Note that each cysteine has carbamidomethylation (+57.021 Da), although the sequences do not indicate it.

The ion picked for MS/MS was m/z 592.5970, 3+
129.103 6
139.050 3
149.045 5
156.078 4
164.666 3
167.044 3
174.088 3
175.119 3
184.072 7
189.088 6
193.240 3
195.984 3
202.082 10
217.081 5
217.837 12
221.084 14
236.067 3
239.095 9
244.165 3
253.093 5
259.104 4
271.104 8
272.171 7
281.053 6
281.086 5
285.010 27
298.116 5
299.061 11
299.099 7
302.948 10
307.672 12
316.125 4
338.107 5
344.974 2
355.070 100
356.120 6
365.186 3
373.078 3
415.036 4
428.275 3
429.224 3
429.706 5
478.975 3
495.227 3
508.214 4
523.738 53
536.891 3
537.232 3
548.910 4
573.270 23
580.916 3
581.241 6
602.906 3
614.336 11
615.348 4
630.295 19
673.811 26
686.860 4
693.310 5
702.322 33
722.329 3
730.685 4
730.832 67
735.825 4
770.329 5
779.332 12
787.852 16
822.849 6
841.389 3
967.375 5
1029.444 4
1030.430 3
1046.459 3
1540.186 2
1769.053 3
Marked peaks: 174.088 -> a3, 175.119 -> y1, 184.072 -> b3-H2O, 202.082 -> b3, 259.104 -> internal GSN, 272.171 -> y2, 298.116 -> b4-H2O, 299.099 -> b4-NH3, 307.672 -> y5^2+, 316.125 -> b4, 356.120 -> b5-NH3, 365.186 -> y6^2+, 428.275 -> y3, 429.706 -> y7^2+, 495.227 -> y8^2+, 523.738 -> y9^2+, 573.270 -> y10^2+, 614.336 -> y5, 630.295 -> y11^2+, 673.811 -> y12^2+, 693.310 -> y13-H2O^2+, 702.322 -> y13^2+, 730.832 -> y14^2+, 779.332 -> y15-NH3^2+, 787.852 -> y15^2+, 822.849 -> y16-NH3^2+, 1029.444 -> y9-NH3, 1046.459 -> y9
Ranked matches:
1. GGSNGGSNVGMEDGERPR (confidence 0.99)
Elemental formula: C67H110N26O29S
Calculated mass: 1774.7653 Da
Precursor error: +2.2 ppm
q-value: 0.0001
Protein: Protein PRRC2A (PRRC2A, P48634)
Neutral mass: 1774.769 Da

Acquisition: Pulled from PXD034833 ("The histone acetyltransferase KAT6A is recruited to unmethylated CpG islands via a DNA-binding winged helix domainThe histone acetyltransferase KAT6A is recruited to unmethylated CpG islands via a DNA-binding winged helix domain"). Taxon: Homo sapiens. Recorded for this sample: strain: HEK293; material: cells; extract: FLAG immunoprecipitation. Cleavage enzyme: trypsin. Instrument: Q Exactive HF, HCD.